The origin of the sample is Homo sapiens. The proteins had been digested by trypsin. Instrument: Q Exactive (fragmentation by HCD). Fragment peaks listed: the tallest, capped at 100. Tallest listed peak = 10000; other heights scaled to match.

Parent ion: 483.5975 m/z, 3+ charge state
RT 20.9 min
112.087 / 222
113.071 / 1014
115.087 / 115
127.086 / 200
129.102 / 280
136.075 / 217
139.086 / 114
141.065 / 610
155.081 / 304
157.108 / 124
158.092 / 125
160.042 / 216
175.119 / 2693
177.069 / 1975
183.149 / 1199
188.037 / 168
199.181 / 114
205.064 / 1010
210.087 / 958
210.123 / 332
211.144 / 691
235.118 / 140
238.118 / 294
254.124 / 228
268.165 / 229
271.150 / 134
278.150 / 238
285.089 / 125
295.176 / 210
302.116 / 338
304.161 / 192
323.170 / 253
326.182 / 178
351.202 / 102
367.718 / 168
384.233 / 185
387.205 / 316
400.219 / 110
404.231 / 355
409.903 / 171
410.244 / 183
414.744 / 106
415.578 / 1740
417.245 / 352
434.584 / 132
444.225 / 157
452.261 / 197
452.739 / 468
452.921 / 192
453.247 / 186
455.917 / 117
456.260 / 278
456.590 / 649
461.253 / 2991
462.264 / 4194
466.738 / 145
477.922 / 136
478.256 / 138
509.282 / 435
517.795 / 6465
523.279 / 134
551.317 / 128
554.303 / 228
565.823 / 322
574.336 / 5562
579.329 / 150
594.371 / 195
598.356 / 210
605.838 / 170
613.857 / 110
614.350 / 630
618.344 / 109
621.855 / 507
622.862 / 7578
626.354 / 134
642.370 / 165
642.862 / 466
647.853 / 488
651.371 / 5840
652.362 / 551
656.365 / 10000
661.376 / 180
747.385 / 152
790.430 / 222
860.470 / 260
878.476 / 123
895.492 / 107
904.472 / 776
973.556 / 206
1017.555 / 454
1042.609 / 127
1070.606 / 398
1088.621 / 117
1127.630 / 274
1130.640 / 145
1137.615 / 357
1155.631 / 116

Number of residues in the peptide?
A total of 12 residues.

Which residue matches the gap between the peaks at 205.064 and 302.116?
That is a gap of 97.052, so it matches proline (P) (residue mass 97.053).

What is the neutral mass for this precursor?
The value is 1447.771 Da, the product of (m/z − 1.00728) and 3.

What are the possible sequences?
M(ox)GPLINRPHLER [99%]

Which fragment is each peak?
- 112.087: immonium R-NH3
- 127.086: internal GP-CO
- 141.065: b2-CH4SO
- 155.081: internal GP
- 157.108: y1-H2O
- 158.092: y1-NH3
- 175.119: y1
- 177.069: a2
- 183.149: internal PL-CO
- 205.064: b2
- 211.144: internal PL
- 235.118: internal PH
- 238.118: b3-CH4SO
- 268.165: internal GPL
- 271.150: internal NR
- 302.116: b3
- 304.161: y2
- 326.182: y5²⁺
- 351.202: b4-CH4SO
- 384.233: internal INR
- 400.219: y3-NH3
- 404.231: y6²⁺
- 415.578: y10³⁺
- 417.245: y3
- 434.584: y11³⁺
- 452.739: y7-NH3²⁺
- 461.253: y7²⁺
- 462.264: prec-CH4SO³⁺
- 477.922: prec-NH3³⁺
- 478.256: prec-NH3³⁺ M+1
- 509.282: y8-NH3²⁺
- 517.795: y8²⁺
- 554.303: y4
- 565.823: y9-NH3²⁺
- 574.336: y9²⁺
- 594.371: internal PLINR
- 613.857: y10-H2O²⁺
- 614.350: y10-NH3²⁺
- 622.862: y10²⁺
- 642.370: y11-H2O²⁺
- 642.862: y11-NH3²⁺
- 651.371: y11²⁺
- 790.430: y6-NH3
- 904.472: y7-NH3
- 1017.555: y8-NH3
- 1130.640: y9-NH3